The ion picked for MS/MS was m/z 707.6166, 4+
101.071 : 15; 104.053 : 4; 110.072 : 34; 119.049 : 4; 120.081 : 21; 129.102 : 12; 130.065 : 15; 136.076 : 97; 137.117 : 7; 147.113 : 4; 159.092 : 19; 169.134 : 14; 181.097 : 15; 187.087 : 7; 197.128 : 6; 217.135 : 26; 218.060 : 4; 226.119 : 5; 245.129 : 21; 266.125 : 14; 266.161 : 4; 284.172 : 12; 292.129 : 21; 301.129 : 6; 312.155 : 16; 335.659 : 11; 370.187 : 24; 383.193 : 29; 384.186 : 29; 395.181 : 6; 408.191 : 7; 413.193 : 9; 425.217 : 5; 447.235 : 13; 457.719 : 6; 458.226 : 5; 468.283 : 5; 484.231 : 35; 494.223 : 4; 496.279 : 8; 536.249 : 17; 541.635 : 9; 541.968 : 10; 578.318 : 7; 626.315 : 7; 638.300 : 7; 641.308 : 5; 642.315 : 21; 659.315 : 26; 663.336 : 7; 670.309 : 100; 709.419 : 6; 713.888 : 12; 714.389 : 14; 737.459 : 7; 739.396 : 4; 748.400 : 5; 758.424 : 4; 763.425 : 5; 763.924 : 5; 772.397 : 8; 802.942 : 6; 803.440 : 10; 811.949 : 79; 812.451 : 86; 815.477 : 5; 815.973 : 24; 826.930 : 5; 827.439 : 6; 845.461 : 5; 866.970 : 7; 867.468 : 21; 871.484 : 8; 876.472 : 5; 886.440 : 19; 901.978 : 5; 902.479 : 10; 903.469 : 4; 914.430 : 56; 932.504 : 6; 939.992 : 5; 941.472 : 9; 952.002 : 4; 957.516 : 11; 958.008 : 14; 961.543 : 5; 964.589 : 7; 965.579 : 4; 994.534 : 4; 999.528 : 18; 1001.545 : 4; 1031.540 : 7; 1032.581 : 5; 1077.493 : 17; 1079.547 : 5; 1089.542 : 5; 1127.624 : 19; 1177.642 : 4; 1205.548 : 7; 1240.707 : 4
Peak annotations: 147.113 -> y1 +K, 284.172 -> y2 +H, 447.235 -> y3 +Y, 659.315 -> y5 +PD, 772.397 -> y6 +L, 886.440 -> y7 +N, 999.528 -> y8 +L, 1127.624 -> y9 +K, 1240.707 -> y10 +I, 713.888 -> y12 2+ +DA, 763.425 -> y13 2+ +V, 811.949 -> y14 2+ +P, 541.635 -> y14 3+, 957.516 -> y16 2+ +YQ, 266.125 -> b2 +HQ, 413.193 -> b3 +F, 484.231 -> b4 +A, 670.309 -> b5 +W, 335.659 -> b5 2+, 384.186 -> b6 2+ +P, 914.430 -> b7 +F, 457.719 -> b7 2+, 1077.493 -> b8 +Y, 1205.548 -> b9 +Q, 129.102 -> y1-H2O, 266.161 -> y2-H2O, 641.308 -> y5-H2O, 802.942 -> y14-H2O 2+, 803.440 -> y14-NH3 2+, 866.970 -> y15-H2O 2+, 867.468 -> y15-NH3 2+, 395.181 -> b3-H2O, 642.315 -> a5, 169.134 -> PV-CO internal, 197.128 -> PV internal, 217.135 -> PF-CO internal, 226.119 -> QP internal, 245.129 -> PF internal, 292.129 -> YQ internal, 301.129 -> YH internal, 312.155 -> PVD internal, 383.193 -> PVDA internal, 408.191 -> PFY internal, 496.279 -> PVDAI internal, 536.249 -> PFYQ internal, 101.071 -> immonium Q, 110.072 -> immonium H, 120.081 -> immonium F, 136.076 -> immonium Y, 159.092 -> immonium W, 541.968 -> y14 3+ M+1, 714.389 -> y12 2+ M+1, 763.924 -> y13 2+ M+1, 812.451 -> y14 2+ M+1
Peptide call: HQFAWPFYQPVDAIKLNLPDYHK
Probability correct: 99%
Alternatives: -
Molecular formula: C137H191N33O33
Monoisotopic mass: 2826.4282 Da
Precursor mass error: +3.2 ppm
Bond coverage: 19 of 22
Protein: Bromodomain-containing protein 3 (BRD3, Q15059)
Neutral mass: 2826.437 Da
Residues whose order the peaks leave open: H1-Q2, D12-A13, P19-D20

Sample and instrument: The material is from Homo sapiens. Recorded for this sample: extract: whole proteome; method: triplex SILAC (light/medium/heavy), basic reversed-phase fractionation, Q Exactive; silac mix: light DMSO, medium lenalidomide 1 uM, heavy lenalidomide 10 uM; fraction: 09. Peptides were produced with trypsin as the protease. Spectra were acquired by HCD fragmentation.